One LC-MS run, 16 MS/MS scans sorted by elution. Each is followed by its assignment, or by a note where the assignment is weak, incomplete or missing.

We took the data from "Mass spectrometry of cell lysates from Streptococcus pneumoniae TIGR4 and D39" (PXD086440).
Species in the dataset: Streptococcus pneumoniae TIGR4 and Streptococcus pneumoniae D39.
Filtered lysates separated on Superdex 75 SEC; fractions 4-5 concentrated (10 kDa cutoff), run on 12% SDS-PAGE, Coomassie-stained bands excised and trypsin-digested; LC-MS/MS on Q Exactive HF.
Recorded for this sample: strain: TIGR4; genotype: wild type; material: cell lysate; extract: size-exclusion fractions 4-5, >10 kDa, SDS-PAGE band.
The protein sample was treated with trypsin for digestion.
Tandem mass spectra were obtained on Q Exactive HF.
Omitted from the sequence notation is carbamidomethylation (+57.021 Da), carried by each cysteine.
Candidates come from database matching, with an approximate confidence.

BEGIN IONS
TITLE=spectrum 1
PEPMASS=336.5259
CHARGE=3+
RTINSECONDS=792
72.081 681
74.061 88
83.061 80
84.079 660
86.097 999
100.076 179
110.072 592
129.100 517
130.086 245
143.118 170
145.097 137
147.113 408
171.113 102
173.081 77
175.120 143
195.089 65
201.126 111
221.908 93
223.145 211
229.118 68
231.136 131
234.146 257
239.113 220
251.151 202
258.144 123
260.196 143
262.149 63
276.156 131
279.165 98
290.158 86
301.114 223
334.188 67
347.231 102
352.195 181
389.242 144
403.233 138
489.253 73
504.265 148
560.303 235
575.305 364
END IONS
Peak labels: 147.113 = y(1) +K | 74.061 = y(1)++ | 234.146 = y(2) +S | 347.231 = y(3) +L | 279.165 = y(7)+++ | 130.086 = y(1)-NH3 | 145.097 = a(2) | 334.188 = int THI-H2O | 352.195 = int THI | 86.097 = immonium L/I | 110.072 = immonium H
Putative peptide: ATHITHLSK
Est. probability: 90%
Other candidates: none
Matched intensity: 36% | Measured neutral mass: 1006.556 Da | Order not shown by the fragments: A1-T2, H3-H6

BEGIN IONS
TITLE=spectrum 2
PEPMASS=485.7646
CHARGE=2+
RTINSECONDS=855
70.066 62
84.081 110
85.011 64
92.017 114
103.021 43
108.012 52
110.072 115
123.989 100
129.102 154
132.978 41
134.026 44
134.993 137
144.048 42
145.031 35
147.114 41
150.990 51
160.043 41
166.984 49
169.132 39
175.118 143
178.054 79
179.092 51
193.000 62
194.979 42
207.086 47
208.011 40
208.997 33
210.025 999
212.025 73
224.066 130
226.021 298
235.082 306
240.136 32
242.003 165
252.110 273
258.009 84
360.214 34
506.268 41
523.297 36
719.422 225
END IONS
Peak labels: 175.118 = y(1) +R | 523.297 = y(4) +YGK | 719.422 = y(6) +PV | 360.214 = y(6)++ | 252.110 = b(2) +NH | 506.268 = y(4)-NH3 | 235.082 = b(2)-NH3 | 70.066 = immonium P | 84.081 = immonium K-NH3 | 110.072 = immonium H
Putative peptide: NHPVYGKR
Est. probability: 85%
Other candidates: none
Matched intensity: 30% | Measured neutral mass: 969.515 Da | Order not shown by the fragments: N1-H2, P3-V4, Y5-K7

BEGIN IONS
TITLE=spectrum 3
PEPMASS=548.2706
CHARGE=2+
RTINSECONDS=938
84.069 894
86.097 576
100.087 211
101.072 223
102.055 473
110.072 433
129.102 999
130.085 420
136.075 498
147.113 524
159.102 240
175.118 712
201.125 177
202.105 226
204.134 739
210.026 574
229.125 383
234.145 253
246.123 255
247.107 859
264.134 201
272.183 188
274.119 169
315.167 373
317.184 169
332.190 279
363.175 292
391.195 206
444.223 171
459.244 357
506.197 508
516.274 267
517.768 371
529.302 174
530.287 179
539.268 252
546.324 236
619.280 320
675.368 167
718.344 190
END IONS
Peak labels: 147.113 = y(1) +K | 204.134 = y(2) +G | 332.190 = y(3) +Q | 546.324 = y(5) +TL | 675.368 = y(6) +E | 129.102 = y(1)-H2O | 130.085 = y(1)-NH3 | 315.167 = y(3)-NH3 | 529.302 = y(5)-NH3 | 274.119 = b(2)-H2O | 101.072 = a(1) | 264.134 = a(2) | 539.268 = precursor-H2O++ | 86.097 = immonium L/I | 102.055 = immonium E | 136.075 = immonium Y
Putative peptide: QYEETLQGK
Est. probability: 99%
Other candidates: none
Matched intensity: 43% | Measured neutral mass: 1094.527 Da | Order not shown by the fragments: Q1-E3, T5-L6

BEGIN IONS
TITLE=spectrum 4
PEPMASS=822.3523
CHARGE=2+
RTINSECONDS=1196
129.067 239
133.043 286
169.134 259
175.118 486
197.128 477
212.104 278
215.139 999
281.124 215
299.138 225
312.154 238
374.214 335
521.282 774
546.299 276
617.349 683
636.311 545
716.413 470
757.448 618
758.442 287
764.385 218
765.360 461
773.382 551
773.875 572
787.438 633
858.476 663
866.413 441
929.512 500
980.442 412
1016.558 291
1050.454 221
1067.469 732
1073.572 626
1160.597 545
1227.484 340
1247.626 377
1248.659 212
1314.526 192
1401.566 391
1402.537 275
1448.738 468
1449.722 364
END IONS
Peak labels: 175.118 = y(1) +R | 374.214 = y(3) +QA | 521.282 = y(4) +F | 636.311 = y(5) +D | 765.360 = y(6) +E | 866.413 = y(7) +T | 980.442 = y(8) +N | 1067.469 = y(9) +S | 1227.484 = y(10) +C | 1314.526 = y(11) +S | 1401.566 = y(12) +S | 1050.454 = y(9)-NH3 | 312.154 = b(3)-H2O | 215.139 = a(2) | 133.043 = immonium C(cam)
Putative peptide: EISSCSNTEDFQAR
Est. probability: 99%
Other candidates: none
Matched intensity: 40% | Measured neutral mass: 1642.690 Da | Order not shown by the fragments: E1-I2, Q12-A13
Probably co-isolated: VPGGSSSGSAAAVASGQVR, 2+, precursor 822.92. Ions: 197.128 = b(2) | 546.299 = y(5) | 787.438 = y(8) | 858.476 = y(9) | 929.512 = y(10) | 1073.572 = y(12) | 1160.597 = y(13) | 1247.626 = y(14)

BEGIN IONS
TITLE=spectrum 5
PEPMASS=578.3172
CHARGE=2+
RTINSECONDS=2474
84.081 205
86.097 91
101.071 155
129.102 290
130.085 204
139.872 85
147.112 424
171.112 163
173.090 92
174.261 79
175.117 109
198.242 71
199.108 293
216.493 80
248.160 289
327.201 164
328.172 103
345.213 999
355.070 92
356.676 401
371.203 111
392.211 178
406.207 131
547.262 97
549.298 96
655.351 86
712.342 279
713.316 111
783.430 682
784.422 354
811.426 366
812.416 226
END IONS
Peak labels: 147.112 = y(1) +K | 248.160 = y(2) +T | 345.213 = y(3) +P | 371.203 = b(3) +VRD | 328.172 = b(5)++ +FH | 712.342 = b(6) +G | 356.676 = b(6)++ | 811.426 = b(7) +V | 406.207 = b(7)++ | 129.102 = y(1)-H2O | 130.085 = y(1)-NH3 | 327.201 = y(3)-H2O | 171.112 = int PT-CO | 199.108 = int PT | 84.081 = immonium K-NH3
Putative peptide: VRDFHGVPTK
Est. probability: 99%
Other candidates: none
Matched intensity: 62% | Measured neutral mass: 1154.620 Da | Order not shown by the fragments: V1-D3, F4-H5

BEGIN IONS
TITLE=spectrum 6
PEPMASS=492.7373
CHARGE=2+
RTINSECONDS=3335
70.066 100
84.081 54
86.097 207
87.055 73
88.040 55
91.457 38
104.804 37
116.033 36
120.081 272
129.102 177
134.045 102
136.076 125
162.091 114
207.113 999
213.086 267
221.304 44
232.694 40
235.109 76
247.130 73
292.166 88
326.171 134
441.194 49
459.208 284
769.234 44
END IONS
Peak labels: 134.045 = y(1) +D | 247.130 = y(2) +L | 459.208 = y(4) +PD | 235.109 = b(2) +SF | 116.033 = y(1)-H2O | 441.194 = y(4)-H2O | 207.113 = a(2) | 213.086 = int PD | 292.166 = int YK | 326.171 = int PDL | 70.066 = immonium P | 84.081 = immonium K-NH3 | 86.097 = immonium L/I | 88.040 = immonium D | 120.081 = immonium F | 136.076 = immonium Y
Putative peptide: SFYKPDLD
Est. probability: 99%
Other candidates: none
Matched intensity: 84% | Measured neutral mass: 983.460 Da | Order not shown by the fragments: S1-F2, Y3-K4, P5-D6

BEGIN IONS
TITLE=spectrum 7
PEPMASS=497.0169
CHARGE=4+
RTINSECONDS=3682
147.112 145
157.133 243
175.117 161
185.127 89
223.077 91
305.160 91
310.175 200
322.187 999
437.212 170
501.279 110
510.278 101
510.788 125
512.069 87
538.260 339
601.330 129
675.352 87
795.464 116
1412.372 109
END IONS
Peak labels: 175.117 = y(1) +R | 322.187 = y(2) +F | 437.212 = y(3) +D | 538.260 = y(4) +T | 795.464 = b(7) | 510.278 = b(9)++ +HS | 305.160 = y(2)-NH3 | 310.175 = b(3)-NH3 | 501.279 = b(9)-H2O++ | 601.330 = b(11)-H2O++
Putative peptide: KPTIQVQHSVTEVTDFR
Est. probability: 90%
Other candidates: none
Matched intensity: 71% | Measured neutral mass: 1984.038 Da | Order not shown by the fragments: K1-Q7, H8-S9, V10-V13

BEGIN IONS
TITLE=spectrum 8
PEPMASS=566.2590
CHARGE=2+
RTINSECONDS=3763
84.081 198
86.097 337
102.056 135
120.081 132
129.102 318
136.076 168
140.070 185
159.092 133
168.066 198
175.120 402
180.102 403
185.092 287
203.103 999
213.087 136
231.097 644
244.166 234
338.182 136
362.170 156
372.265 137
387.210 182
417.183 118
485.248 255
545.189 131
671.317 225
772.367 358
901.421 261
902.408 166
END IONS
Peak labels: 175.120 = y(1) +R | 338.182 = y(2) +Y | 485.248 = y(3) +F | 671.317 = y(4) +W | 772.367 = y(5) +T | 901.421 = y(6) +E | 231.097 = b(2) +TE | 213.087 = b(2)-H2O | 203.103 = a(2) | 102.056 = immonium E | 120.081 = immonium F | 136.076 = immonium Y | 159.092 = immonium W
Putative peptide: TEETWFYR
Est. probability: 99%
Other candidates: none
Matched intensity: 57% | Measured neutral mass: 1130.503 Da | Order not shown by the fragments: T1-E2

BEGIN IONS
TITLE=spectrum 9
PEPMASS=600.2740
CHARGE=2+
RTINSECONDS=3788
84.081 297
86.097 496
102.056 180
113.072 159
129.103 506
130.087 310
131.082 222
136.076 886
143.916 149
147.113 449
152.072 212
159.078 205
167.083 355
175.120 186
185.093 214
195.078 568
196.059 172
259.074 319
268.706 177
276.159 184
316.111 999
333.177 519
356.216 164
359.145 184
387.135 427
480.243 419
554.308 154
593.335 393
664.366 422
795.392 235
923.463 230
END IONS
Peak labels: 147.113 = y(1) +K | 276.159 = y(2) +E | 333.177 = y(3) +G | 480.243 = y(4) +F | 593.335 = y(5) +L | 664.366 = y(6) +A | 795.392 = y(7) +M | 923.463 = y(9) +GA | 129.103 = y(1)-H2O | 130.087 = y(1)-NH3 | 259.074 = b(2)-H2O | 387.135 = b(4)-H2O | 102.056 = a(1) | 84.081 = immonium K-NH3 | 86.097 = immonium L/I
Putative peptide: EM(ox)GAMALFGEK
Est. probability: 99%
Other candidates: none
Matched intensity: 52% | Measured neutral mass: 1198.533 Da | Order not shown by the fragments: E1-M2, G3-A4

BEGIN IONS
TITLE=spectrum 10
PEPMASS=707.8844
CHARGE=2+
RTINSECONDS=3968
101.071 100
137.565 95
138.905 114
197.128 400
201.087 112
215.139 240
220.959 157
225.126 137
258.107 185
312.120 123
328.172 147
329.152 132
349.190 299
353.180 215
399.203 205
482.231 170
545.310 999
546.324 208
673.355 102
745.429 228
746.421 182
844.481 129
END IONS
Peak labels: 349.190 = y(3) +MAK | 545.310 = y(5) +PV | 745.429 = y(7) +SI | 844.481 = y(8) +V | 225.126 = b(2)-H2O | 353.180 = b(3)-H2O | 482.231 = b(4)-H2O | 215.139 = a(2) | 197.128 = int PV | 201.087 = int EA | 258.107 = int QE | 399.203 = int PVMA | 101.071 = immonium Q
Putative peptide: EIQEAVSIPVMAK
Est. probability: 90%
Other candidates: none
Matched intensity: 73% | Measured neutral mass: 1413.754 Da | Order not shown by the fragments: E1-A5, S7-I8, P9-V10, M11-K13

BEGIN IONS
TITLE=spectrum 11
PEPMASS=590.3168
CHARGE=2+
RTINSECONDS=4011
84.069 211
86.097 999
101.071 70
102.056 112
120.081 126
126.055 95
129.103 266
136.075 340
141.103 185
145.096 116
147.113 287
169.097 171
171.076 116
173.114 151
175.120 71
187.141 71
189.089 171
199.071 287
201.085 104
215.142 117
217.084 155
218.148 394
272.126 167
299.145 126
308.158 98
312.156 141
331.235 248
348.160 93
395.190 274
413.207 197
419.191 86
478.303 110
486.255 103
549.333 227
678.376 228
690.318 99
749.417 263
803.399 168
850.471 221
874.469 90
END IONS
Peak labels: 147.113 = y(1) +K | 218.148 = y(2) +A | 331.235 = y(3) +L | 478.303 = y(4) +F | 549.333 = y(5) +A | 678.376 = y(6) +E | 749.417 = y(7) +A | 850.471 = y(8) +T | 217.084 = b(2) +ES | 129.103 = y(1)-H2O | 199.071 = b(2)-H2O | 312.156 = b(3)-H2O | 413.207 = b(4)-H2O | 102.056 = a(1) | 189.089 = a(2) | 201.085 = int AE | 272.126 = int AEA | 419.191 = int AEAF | 86.097 = immonium L/I | 120.081 = immonium F
Putative peptide: ESLTAEAFLAK
Est. probability: 99%
Other candidates: none
Matched intensity: 63% | Measured neutral mass: 1178.619 Da | Order not shown by the fragments: E1-S2

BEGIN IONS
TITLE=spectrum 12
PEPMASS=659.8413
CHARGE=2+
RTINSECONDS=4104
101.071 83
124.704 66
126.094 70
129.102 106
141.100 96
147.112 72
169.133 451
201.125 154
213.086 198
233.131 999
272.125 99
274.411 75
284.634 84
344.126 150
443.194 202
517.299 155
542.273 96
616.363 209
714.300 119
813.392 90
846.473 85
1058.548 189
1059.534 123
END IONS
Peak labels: 147.112 = y(1) +K | 517.299 = y(5) | 616.363 = y(6) +V | 846.473 = y(8) +MV | 1058.548 = y(10) +PD | 129.102 = y(1)-H2O | 233.131 = a(2) | 213.086 = int PD | 272.125 = int VGD | 344.126 = int PDM | 443.194 = int PDMV
Putative peptide: M(ox)LPDMVVGDVVK
Est. probability: 90%
Other candidates: none
Matched intensity: 62% | Measured neutral mass: 1317.668 Da | Order not shown by the fragments: M1-L2, P3-D4, M5-V6, G8-V11

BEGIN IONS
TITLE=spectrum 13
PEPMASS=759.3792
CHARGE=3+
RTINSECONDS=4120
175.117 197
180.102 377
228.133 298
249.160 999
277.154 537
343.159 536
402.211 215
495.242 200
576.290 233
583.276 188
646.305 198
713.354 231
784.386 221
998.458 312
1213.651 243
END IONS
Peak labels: 576.290 = y(5) | 713.354 = y(6) +H | 784.386 = y(7) +A | 277.154 = b(2) +YI | 249.160 = a(2)
Putative peptide: YILM(ox)NNEGLTLDVAHDNVTK
Est. probability: 60%
Other candidates: none
Measured neutral mass: 2275.116 Da

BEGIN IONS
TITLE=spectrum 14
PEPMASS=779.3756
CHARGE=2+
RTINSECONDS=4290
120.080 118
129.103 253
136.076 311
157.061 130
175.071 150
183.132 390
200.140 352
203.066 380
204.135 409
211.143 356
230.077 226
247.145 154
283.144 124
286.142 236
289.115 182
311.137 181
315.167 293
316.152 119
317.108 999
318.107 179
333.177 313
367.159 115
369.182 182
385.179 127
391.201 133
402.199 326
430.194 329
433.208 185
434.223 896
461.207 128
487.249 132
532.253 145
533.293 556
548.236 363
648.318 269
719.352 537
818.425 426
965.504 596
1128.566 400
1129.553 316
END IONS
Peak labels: 204.135 = y(2) +GK | 333.177 = y(3) +E | 434.223 = y(4) +T | 533.293 = y(5) +V | 648.318 = y(6) +D | 719.352 = y(7) +A | 818.425 = y(8) +V | 965.504 = y(9) +F | 1128.566 = y(10) +Y | 203.066 = b(2) +SD | 317.108 = b(3) +N | 430.194 = b(4) +L | 129.103 = y(1)-H2O | 315.167 = y(3)-H2O | 316.152 = y(3)-NH3 | 175.071 = a(2) | 289.115 = a(3) | 402.199 = a(4) | 230.077 = int DN | 247.145 = int FV | 283.144 = int YF-CO | 286.142 = int VAD | 311.137 = int YF | 391.201 = int NLY | 433.208 = int FVAD | 120.080 = immonium F | 136.076 = immonium Y
Putative peptide: SDNLYFVADVTEGK
Est. probability: 99%
Other candidates: none
Matched intensity: 76% | Measured neutral mass: 1556.737 Da | Order not shown by the fragments: S1-D2, G13-K14

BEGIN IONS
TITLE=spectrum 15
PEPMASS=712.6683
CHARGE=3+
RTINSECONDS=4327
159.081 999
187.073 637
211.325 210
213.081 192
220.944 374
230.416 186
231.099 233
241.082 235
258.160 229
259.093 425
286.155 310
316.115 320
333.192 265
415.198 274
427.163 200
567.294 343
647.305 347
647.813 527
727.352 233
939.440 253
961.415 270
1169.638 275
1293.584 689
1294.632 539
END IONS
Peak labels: 333.192 = y(2) +WK | 567.294 = y(4) +YA | 647.305 = y(10)++ | 187.073 = b(2) +DA | 316.115 = b(3) +E | 415.198 = int EWV
Putative peptide: DAEEWVLPEKQEDYAWK
Est. probability: 90%
Other candidates: none
Matched intensity: 26% | Measured neutral mass: 2134.983 Da | Order not shown by the fragments: D1-A2, E4-L7, P8-D13, Y14-A15, W16-K17

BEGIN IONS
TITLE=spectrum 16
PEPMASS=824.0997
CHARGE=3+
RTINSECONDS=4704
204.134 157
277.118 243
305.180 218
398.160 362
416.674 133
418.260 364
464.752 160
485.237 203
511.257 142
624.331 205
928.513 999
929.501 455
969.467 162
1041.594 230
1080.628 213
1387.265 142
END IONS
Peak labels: 204.134 = y(2) +GK | 305.180 = y(3) +T | 418.260 = y(4) +I | 928.513 = y(9) | 464.752 = y(9)++ | 1041.594 = y(10) +L | 969.467 = b(10) | 485.237 = b(10)++ | 277.118 = int FE | 624.331 = int PNGEII
Putative peptide: QKAEETGGPALAFELPNGEIITGK
Est. probability: 90%
Other candidates: none
Matched intensity: 67% | Measured neutral mass: 2469.277 Da | Order not shown by the fragments: Q1-A10, L11-E14, P16-I20, G23-K24